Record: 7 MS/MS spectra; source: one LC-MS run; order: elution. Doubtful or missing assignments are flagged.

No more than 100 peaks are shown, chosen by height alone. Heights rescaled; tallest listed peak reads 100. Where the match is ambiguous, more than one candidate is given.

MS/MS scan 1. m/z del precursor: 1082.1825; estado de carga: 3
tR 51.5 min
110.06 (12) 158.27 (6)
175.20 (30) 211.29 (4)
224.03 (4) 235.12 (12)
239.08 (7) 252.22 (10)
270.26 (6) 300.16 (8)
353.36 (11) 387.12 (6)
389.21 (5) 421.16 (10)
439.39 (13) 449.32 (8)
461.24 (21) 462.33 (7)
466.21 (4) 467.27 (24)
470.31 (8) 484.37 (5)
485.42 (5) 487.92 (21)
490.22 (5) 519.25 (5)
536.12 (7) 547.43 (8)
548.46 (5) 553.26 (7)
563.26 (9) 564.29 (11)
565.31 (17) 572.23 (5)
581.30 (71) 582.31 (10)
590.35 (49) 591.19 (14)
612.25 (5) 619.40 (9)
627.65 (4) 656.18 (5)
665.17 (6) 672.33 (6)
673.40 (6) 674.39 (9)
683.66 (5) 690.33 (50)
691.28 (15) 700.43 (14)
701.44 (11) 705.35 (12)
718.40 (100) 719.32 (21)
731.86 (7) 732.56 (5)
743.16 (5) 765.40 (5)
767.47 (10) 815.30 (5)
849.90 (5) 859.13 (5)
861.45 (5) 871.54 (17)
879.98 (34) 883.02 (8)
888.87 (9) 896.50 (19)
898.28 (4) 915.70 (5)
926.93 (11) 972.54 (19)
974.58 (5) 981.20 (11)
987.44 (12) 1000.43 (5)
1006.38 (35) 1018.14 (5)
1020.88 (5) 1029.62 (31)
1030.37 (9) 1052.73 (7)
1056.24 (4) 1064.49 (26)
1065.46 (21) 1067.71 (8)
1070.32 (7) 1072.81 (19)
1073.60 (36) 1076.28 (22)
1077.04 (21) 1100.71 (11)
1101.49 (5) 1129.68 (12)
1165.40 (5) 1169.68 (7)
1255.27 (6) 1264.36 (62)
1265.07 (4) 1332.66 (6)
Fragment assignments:
ion	m/z
H immonium	110.06
y1+	175.20
y7++	353.36
b4-H2O+	449.32
y5+	461.24
y5+ isotope	462.33
b4+	467.27
y9++	487.92
b5-H2O+	563.26
b5-NH3+	564.29
b5+	581.30
b5+ isotope	582.31
y6+	590.35
y6+ isotope	591.19
b6-H2O+	700.43
y7+	705.35
b6+	718.40
b6+ isotope	719.32
y15++	731.86
y16++	767.47
b7+	815.30
y8+	861.45
y19++	879.98
y27+++	888.87
y28+++	926.93
y9+	974.58
y20++	981.20
b9+	987.44
y30+++	1006.38
y21++	1029.62
precursor-H2O+++	1076.28
b10+	1100.71
y23++	1129.68
b11-H2O+	1169.68
y26++	1264.36
y27++	1332.66
Peptide candidates: {"VETHNHPTAISPW(ox)PGAATGSGGEIRDEGATGR": "70%"}

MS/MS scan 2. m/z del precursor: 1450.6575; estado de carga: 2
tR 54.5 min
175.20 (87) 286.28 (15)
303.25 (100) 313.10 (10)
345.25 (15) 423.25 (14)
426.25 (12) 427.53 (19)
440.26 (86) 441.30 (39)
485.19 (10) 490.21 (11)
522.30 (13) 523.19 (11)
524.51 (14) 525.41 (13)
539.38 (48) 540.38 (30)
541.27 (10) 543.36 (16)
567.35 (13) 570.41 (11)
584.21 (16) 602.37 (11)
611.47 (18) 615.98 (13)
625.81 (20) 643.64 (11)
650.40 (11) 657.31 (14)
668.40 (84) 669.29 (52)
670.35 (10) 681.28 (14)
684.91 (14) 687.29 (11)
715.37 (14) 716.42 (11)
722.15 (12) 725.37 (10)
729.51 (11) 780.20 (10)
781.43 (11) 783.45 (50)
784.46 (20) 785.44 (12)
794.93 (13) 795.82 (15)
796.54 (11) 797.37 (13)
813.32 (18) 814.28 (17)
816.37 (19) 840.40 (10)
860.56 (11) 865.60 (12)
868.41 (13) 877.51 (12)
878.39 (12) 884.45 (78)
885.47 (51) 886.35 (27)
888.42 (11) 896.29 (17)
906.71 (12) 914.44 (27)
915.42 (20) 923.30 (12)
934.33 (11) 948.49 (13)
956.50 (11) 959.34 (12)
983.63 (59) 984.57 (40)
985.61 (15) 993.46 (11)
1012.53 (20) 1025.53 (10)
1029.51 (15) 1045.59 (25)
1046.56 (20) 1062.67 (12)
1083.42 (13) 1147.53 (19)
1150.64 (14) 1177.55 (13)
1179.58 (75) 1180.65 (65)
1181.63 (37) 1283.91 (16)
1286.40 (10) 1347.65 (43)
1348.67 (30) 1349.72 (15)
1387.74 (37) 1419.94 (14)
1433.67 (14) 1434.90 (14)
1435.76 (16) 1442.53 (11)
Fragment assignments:
ion	m/z
y1+	175.20
y2+	303.25
y3-NH3+	423.25
b5-H2O+	426.25
y3+	440.26
y4-NH3+	522.30
y4+	539.38
b7-H2O+	584.21
b7+	602.37
y5-H2O+	650.40
y5+	668.40
b8-H2O+	681.28
y6+	783.45
y6+ isotope	784.46
b9+	813.32
y7+	884.45
y7+ isotope	885.47
b10+	914.44
b10+ isotope	915.42
y8+	983.63
y8+ isotope	984.57
a13+	1147.53
y10+	1179.58
y10+ isotope	1180.65
y12+	1347.65
y12+ isotope	1348.67
y13+	1434.90
Peptide candidates: {"VGN(deam)GDTGPNTGGM(ox)GAYSPAPVVTDEVHQR": "85%", "VGNGDTGPN(deam)TGGM(ox)GAYSPAPVVTDEVHQR": "10%"}
Elemental formula: C120H186N36O46S

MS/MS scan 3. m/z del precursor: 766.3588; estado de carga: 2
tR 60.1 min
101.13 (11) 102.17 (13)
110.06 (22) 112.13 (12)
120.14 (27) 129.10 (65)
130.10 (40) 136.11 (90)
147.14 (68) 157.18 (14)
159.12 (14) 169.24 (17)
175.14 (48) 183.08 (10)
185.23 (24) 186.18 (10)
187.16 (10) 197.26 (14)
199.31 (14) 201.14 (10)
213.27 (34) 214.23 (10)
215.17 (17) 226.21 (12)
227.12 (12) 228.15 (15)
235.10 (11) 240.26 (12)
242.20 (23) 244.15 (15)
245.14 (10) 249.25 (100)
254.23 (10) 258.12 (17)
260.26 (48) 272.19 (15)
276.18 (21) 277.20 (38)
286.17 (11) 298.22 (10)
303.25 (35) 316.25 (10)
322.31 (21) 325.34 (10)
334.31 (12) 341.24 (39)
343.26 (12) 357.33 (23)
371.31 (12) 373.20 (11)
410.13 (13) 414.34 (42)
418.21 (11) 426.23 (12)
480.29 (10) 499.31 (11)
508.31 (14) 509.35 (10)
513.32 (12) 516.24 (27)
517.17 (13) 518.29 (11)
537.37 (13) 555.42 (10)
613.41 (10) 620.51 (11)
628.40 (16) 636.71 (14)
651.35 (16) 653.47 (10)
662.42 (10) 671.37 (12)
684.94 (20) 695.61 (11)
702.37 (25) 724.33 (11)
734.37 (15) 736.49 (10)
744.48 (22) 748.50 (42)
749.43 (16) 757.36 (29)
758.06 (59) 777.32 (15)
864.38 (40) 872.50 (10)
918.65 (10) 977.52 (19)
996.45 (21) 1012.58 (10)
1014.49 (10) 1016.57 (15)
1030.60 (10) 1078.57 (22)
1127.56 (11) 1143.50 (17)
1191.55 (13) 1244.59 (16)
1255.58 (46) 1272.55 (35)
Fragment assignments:
ion	m/z
y1-H2O+	129.10
y1+	147.14
y2-H2O+	242.20
a2+	249.25
y2+	260.26
b2+	277.20
b3-H2O+	316.25
b3+	334.31
y3-H2O+	371.31
b4-H2O+	373.20
y4+	518.29
y11++	628.40
b6+	671.37
y12++	684.94
y6+	748.50
y6+ isotope	749.43
precursor-H2O++	757.36
b9-H2O+	996.45
y8+	1012.58
b9+	1014.49
b10+	1143.50
y11+	1255.58
b11+	1272.55
Peptide candidates: {"YLGGEELTEEEIK with a sodium ion in place of a proton (+21.982 Da); the site is not settled": "90%"}

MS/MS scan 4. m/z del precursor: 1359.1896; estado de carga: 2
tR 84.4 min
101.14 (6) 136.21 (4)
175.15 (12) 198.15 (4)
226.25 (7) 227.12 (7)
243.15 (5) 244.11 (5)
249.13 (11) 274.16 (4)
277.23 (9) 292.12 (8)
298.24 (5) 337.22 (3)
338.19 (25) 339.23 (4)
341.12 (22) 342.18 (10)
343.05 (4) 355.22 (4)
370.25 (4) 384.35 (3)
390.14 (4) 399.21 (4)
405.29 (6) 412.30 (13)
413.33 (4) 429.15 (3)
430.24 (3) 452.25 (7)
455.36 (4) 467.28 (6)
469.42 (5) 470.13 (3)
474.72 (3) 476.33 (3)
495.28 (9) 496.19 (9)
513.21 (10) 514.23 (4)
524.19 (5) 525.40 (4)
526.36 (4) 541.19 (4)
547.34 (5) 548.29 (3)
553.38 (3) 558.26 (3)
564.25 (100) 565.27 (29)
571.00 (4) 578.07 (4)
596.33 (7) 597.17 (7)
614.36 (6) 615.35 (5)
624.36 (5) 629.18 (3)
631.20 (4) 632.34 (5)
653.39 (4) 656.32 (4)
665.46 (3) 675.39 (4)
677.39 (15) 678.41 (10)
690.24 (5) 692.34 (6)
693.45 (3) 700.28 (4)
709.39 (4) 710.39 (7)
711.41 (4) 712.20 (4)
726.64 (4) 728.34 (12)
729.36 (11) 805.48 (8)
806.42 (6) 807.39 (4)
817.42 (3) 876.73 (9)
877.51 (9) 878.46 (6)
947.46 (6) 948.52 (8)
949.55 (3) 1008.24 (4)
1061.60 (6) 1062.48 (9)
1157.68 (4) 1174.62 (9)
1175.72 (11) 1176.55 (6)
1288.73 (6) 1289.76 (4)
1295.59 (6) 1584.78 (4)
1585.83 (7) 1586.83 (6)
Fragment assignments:
ion	m/z
Y immonium	136.21
y1+	175.15
a2+	249.13
b2+	277.23
y2+	338.19
b3+	405.29
y3+	467.28
y4-NH3+	547.34
y4+	564.25
y4+ isotope	565.27
b5-NH3+	614.36
y5+	677.39
b6-H2O+	728.34
y6+	805.48
b7+	817.42
y8+	947.46
y9+	1061.60
y10+	1174.62
Peptide candidates: {"LYQPQ(deam)DATTNPSLILNAAQIPEYR": "35%", "LYQPQDATTNPSLILNAAQ(deam)IPEYR": "30%", "LYQPQDATTNPSLILN(deam)AAQIPEYR": "15%"}

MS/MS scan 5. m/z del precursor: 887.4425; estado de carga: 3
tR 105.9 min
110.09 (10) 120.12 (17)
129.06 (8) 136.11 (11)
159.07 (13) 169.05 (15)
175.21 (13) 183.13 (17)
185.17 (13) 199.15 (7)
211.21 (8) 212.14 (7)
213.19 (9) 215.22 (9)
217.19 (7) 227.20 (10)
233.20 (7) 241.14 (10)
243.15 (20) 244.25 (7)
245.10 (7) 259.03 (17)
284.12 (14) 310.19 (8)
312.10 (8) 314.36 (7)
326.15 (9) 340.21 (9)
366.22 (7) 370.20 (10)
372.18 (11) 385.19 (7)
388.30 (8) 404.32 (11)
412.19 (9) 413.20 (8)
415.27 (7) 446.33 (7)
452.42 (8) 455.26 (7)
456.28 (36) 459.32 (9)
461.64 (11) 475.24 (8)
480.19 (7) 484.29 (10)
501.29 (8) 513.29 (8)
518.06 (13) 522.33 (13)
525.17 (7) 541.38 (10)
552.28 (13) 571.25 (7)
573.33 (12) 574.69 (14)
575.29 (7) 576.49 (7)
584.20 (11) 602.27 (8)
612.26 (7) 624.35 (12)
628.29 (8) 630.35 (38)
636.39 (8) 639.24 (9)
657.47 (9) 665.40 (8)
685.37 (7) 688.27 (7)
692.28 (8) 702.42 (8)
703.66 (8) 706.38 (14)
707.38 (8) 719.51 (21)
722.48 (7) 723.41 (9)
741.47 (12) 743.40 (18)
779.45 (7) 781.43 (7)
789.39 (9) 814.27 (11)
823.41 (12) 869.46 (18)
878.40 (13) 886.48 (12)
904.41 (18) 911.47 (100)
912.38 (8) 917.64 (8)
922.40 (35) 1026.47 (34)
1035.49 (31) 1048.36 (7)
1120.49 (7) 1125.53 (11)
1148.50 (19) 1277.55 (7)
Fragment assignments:
ion	m/z
H immonium	110.09
y1+	175.21
b3+	366.22
y8++	372.18
y4-NH3+	385.19
b7++	404.32
y10++	456.28
y5+	459.32
b8++	461.64
y6+	573.33
b10++	574.69
y7-H2O+	612.26
y13++	628.29
y7+	630.35
b11++	639.24
b6-H2O+	688.27
y14++	692.28
b6+	706.38
b6+ isotope	707.38
y8+	743.40
b7-H2O+	789.39
b8-H2O+	904.41
y10+	911.47
y10+ isotope	912.38
b8+	922.40
y11+	1026.47
b9+	1035.49
y12+	1125.53
b10+ or y22++	1148.50
b11+	1277.55
Peptide candidates: {"(ac)-AHDINLTDLLEEEVDPALGNGGLGR": "80%"}

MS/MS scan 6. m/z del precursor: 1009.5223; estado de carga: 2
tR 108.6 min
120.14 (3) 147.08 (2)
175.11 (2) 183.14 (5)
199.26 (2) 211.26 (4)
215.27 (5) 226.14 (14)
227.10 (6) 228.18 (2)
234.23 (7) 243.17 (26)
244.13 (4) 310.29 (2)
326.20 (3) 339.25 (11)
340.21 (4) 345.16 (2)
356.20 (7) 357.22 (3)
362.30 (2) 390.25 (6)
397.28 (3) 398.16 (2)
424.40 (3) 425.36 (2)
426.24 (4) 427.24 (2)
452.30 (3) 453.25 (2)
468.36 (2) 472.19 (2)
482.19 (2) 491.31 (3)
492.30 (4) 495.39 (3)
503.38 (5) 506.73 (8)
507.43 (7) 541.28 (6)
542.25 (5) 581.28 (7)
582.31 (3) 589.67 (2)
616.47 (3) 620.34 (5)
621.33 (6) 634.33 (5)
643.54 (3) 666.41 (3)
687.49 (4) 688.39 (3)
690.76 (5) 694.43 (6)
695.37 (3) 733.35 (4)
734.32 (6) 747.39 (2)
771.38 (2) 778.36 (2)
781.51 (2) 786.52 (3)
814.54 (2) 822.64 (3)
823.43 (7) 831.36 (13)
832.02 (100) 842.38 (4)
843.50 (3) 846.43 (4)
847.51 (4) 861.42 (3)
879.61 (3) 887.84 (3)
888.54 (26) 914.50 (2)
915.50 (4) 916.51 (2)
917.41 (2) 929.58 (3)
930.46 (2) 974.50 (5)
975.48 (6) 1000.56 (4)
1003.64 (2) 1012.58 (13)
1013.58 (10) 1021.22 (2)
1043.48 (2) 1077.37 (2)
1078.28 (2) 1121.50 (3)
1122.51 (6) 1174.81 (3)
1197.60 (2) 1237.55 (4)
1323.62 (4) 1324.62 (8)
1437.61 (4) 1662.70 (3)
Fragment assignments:
ion	m/z
F immonium	120.14
y1+	147.08
b2-NH3+	226.14
y2+	234.23
b2+	243.17
y3-H2O+	345.16
b3+	356.20
y4+	492.30
b5+	581.28
b5+ isotope	582.31
y5+	621.33
a6+	666.41
b6+	694.43
b6+ isotope	695.37
y6+	734.32
b7+	781.51
y15++	832.02
y7+	847.51
y16++	888.54
y9+	975.48
b9+	1043.48
y10+	1122.51
y11+	1237.55
y12+	1324.62
y13+	1437.61
Peptide candidates: {"LELPQLSDFGALLEEQ(deam)SK": "40%"}

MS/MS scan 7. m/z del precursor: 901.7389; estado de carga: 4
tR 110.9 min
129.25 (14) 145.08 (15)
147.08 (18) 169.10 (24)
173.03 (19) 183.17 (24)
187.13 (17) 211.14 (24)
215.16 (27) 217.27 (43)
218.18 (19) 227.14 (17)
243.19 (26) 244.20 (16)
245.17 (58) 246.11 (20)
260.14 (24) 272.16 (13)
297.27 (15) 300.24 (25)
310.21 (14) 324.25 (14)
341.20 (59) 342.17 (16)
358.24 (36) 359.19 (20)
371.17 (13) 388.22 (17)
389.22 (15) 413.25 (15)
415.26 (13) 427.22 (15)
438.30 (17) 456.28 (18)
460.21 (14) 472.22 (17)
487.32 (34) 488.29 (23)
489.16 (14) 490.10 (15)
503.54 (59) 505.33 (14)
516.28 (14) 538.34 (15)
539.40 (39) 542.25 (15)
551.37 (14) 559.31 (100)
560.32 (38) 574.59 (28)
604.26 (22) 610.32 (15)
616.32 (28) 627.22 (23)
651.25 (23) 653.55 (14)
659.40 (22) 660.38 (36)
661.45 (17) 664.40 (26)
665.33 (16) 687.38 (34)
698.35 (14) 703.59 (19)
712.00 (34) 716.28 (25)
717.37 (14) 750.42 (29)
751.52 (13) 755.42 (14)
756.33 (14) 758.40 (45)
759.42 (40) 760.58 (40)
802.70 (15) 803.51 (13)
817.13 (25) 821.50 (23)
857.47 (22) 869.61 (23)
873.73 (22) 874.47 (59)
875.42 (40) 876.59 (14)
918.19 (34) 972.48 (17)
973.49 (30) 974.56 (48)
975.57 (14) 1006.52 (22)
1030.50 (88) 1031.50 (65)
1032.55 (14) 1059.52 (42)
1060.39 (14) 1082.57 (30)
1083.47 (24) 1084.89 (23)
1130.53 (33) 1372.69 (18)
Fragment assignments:
ion	m/z
y1+	147.08
a2+	187.13
b2+	215.16
y2-NH3+	243.19
y2+	260.14
a3+	300.24
b3-H2O+	310.21
b4+	456.28
y9++	487.32
y5-NH3+ or b10++	542.25
y5+	559.31
y5+ isotope	560.32
b6-H2O+	610.32
y6+	660.38
y6+ isotope	661.45
b13++	712.00
y7+	759.42
b14++	760.58
b15++	817.13
y8-NH3+	857.47
b8+	869.61
b16++	873.73
y8+	874.47
y8+ isotope	875.42
y9+	973.49
y10+	1030.50
y10+ isotope	1031.50
b10+	1082.57
b10+ isotope	1083.47
y14+	1372.69
Peptide candidates: {"ITLQN(deam)GKLNVPENPIIPFIEGDGIGVDVTPAMLK": "50%", "ITLQNGKLN(deam)VPENPIIPFIEGDGIGVDVTPAMLK": "20%", "ITLQNGKLNVPEN(deam)PIIPFIEGDGIGVDVTPAMLK": "5%"}

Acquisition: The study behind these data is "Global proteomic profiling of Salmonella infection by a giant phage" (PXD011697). Experimental condition: organism: Salmonella enterica serovar Typhimurium; material: cells; medium: M9CA medium with glucose. The digestion used trypsin. Instrument used: Orbitrap Fusion Lumos. Low-resolution MS/MS; allow 0.5 m/z on fragment masses.